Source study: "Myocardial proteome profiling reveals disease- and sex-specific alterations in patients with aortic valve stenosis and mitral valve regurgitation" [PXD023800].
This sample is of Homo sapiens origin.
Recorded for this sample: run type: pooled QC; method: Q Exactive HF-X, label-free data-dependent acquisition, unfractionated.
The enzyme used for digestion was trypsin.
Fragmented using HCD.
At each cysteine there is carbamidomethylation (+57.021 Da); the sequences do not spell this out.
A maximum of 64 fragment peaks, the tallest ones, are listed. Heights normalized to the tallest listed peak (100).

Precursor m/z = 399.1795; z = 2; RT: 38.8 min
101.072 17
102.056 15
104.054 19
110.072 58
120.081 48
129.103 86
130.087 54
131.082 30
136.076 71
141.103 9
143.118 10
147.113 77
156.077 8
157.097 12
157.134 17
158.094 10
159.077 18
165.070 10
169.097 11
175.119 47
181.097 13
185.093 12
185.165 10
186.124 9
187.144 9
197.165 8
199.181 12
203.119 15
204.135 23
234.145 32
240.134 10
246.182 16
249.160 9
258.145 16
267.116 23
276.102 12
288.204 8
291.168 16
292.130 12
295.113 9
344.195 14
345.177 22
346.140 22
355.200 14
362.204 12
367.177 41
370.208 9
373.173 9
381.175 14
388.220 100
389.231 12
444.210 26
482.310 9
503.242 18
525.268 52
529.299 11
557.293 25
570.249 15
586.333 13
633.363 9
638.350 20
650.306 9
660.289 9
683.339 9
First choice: M(+15.99)FDPSGK
Assignment confidence: confident, 99%
Error: +2.4 ppm; Explained intensity: 37%; Backbone bonds with an ion: 5 of 6; Source protein: Myosin regulatory light chain 2, atrial isoform (MYL7, Q01449); Taxon: Homo sapiens; Stretches of unproven order: M1-F2
Peak annotations:
- 147.11: y1
- 204.14: y2
- 291.17: y3
- 388.22: y4
- 503.24: y5
- 295.11: b2
- 129.10: y1-H2O
- 130.09: y1-NH3
- 186.12: y2-H2O
- 370.21: y4-H2O
- 346.14: b3-CH4SO
- 267.12: a2
- 104.05: Imm-M
- 120.08: Imm-F